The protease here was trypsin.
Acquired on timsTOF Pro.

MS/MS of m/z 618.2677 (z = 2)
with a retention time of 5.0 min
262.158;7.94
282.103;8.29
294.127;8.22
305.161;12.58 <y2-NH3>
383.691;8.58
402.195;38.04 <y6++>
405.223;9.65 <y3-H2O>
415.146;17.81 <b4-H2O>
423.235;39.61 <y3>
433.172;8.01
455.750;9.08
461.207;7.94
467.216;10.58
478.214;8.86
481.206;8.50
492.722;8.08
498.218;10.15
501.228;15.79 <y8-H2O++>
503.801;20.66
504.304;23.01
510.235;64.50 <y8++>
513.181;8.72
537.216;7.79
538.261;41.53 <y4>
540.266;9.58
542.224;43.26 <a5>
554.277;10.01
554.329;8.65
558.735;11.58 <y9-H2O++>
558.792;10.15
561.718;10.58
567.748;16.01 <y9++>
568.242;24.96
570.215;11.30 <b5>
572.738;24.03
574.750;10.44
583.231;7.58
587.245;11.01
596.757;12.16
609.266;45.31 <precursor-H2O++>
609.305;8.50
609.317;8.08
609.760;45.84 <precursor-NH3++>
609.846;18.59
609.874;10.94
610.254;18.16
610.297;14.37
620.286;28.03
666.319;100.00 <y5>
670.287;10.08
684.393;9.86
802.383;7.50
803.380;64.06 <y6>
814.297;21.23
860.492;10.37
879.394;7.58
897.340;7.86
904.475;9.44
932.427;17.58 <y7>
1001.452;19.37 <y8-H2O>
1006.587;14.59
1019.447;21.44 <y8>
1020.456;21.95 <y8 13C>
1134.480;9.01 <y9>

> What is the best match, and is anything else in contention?
TDSEHQDTFR [99%]